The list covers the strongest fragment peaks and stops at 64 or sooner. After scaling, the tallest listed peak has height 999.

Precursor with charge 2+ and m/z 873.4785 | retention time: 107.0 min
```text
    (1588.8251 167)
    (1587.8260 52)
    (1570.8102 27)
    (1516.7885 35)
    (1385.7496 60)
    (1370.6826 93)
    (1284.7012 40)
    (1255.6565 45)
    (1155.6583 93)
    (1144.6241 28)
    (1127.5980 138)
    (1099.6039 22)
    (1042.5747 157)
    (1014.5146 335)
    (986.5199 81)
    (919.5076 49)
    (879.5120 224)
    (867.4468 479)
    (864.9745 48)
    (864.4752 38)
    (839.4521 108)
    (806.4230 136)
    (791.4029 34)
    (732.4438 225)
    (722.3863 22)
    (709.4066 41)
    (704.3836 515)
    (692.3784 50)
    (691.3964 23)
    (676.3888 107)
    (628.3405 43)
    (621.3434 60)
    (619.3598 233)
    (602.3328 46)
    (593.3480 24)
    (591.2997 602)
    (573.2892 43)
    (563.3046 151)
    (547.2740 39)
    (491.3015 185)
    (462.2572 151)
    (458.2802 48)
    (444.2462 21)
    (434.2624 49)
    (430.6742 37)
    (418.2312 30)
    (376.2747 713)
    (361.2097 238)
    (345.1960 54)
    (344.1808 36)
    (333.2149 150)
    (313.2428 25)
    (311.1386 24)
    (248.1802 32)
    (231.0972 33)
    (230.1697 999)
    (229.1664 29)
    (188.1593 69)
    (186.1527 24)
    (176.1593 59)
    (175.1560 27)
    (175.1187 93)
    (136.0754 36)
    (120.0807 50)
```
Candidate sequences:
1. [TMT6plex]-MTELYFLQDK[TMT6plex] | very high, 99%
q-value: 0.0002
Protein's organism: Drosophila melanogaster
Measured neutral mass: 1744.942 Da
Stretches of unproven order: none
Marked peaks: 230.1697: tag ion, 376.2747: y1, 591.2997: b3, 704.3836: b4, 867.4468: b5, 1014.5146: b6, 361.2097: b1, 619.3598: y3, 732.4438: y4, 879.5120: y5, 491.3015: y2, 1042.5747: y6, 462.2572: b2, 563.3046: a3, 333.2149: a1, 1127.5980: b7, 839.4521: a5, 676.3888: a4, 1370.6826: b9, 1155.6583: y7, 986.5199: a6, 1385.7496: y9, 120.0807: imm. F, 434.2624: a2, 864.9745: precursor-H2O 2+ 13C, 602.3328: y3-NH3, 1255.6565: b8, 573.2892: b3-H2O, 1284.7012: y8, 864.4752: precursor-H2O 2+, 136.0754: imm. Y, 344.1808: int TEL, 231.0972: int TE, 311.1386: int YF, 1099.6039: a7, 444.2462: b2-H2O

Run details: Species sampled: Drosophila melanogaster. Sample details: run type: fraction series; strain: w1118; material: thorax (skeletal muscle), male; mixed conditions: age 1 week and 8 weeks; fraction: 1. Digestion protease: trypsin. Instrument = Orbitrap Fusion; fragmentation = HCD.